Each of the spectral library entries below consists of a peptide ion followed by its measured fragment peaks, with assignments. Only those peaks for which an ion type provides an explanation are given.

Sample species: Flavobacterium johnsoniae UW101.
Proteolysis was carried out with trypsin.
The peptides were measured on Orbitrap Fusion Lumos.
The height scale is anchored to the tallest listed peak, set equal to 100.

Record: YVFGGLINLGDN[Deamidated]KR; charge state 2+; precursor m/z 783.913
(136.075,24.5) Imm-Y,
(175.118,21.8) y1,
(205.096,5.5) FG internal,
(228.133,5.8) IN internal,
(235.143,51.7) a2,
(262.118,14.1) FGG internal,
(263.137,15.0) b2,
(303.213,100.0) y2,
(375.200,5.2) FGGL internal,
(418.239,18.9) y3,
(590.287,7.1) y5,
(652.852,2.9) y12^2,
(653.353,3.5) y12^2 isotope,
(703.369,4.2) y6,
(817.413,17.8) y7,
(930.497,11.8) y8,
(1100.600,3.8) y10,
(1157.619,12.3) y11,
(1304.691,11.1) y12,
(1305.696,16.1) y12 isotope
Reliability: 0.99

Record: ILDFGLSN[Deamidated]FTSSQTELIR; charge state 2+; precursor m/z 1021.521
(175.118,24.2) y1,
(199.179,31.7) a2,
(201.122,5.4) LS internal,
(205.096,11.9) FG internal,
(227.174,14.9) b2,
(235.106,14.7) DF-CO internal,
(258.144,5.0) GLS internal,
(263.101,15.1) DF internal,
(288.202,7.8) y2,
(318.180,12.3) FGL internal,
(320.122,45.2) DFG internal,
(342.201,34.1) b3,
(401.285,15.6) y3,
(405.211,14.9) FGLS internal,
(433.207,30.8) LDFG internal,
(546.290,9.5) b5,
(631.379,15.2) y5,
(759.433,9.2) y6,
(846.463,22.2) y7,
(933.495,35.2) y8,
(1034.540,47.4) y9,
(1181.607,71.1) y10,
(1279.613,13.7) y11-NH3,
(1296.633,72.8) y11,
(1365.655,10.7) y12-H2O,
(1366.653,22.5) y12-NH3,
(1383.667,100.0) y12,
(1496.750,10.8) y13,
(1497.753,15.1) y13 isotope,
(1553.767,24.7) y14,
(1700.840,9.4) y15,
(1815.866,8.6) y16
Reliability: 0.99